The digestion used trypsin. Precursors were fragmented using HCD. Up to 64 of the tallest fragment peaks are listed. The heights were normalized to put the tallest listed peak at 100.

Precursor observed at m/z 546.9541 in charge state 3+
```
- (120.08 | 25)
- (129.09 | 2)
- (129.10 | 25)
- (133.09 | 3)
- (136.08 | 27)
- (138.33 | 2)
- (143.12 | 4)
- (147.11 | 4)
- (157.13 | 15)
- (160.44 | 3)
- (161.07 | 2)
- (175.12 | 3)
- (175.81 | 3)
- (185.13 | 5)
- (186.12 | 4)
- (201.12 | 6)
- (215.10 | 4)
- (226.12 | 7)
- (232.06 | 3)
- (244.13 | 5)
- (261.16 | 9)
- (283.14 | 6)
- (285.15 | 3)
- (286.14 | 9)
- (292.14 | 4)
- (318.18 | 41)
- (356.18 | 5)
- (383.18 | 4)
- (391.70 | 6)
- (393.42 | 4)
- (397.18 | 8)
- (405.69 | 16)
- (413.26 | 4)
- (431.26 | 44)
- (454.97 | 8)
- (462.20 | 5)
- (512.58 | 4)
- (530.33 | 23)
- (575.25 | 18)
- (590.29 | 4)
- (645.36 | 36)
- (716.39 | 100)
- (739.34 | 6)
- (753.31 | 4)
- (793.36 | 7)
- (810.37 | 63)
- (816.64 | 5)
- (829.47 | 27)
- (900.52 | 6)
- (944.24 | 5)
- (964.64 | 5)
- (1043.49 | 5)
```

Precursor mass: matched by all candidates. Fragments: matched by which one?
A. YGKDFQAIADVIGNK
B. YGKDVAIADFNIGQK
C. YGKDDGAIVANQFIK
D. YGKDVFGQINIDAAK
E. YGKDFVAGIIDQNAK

Answer: A
b and y ions matched to peaks: 12 for A, 1 for B, 1 for C, 1 for D and 1 for E.

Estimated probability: 0.99
Peak annotations:
- imm(F), 120.08
- y1-H2O, 129.10
- imm(Y), 136.08
- y1, 147.11
- int AI-CO, 157.13
- int AI, 185.13
- int GK, 186.12
- int DV, 215.10
- y2-NH3, 244.13
- y2, 261.16
- int IGN, 285.15
- int ADV, 286.14
- y3, 318.18
- b7-NH3^2+, 397.18
- b7^2+, 405.69
- y4, 431.26
- int DFQA, 462.20
- y5, 530.33
- y6, 645.36
- y7, 716.39
- b6, 739.34
- b7-NH3, 793.36
- b7, 810.37
- y8, 829.47
- y9, 900.52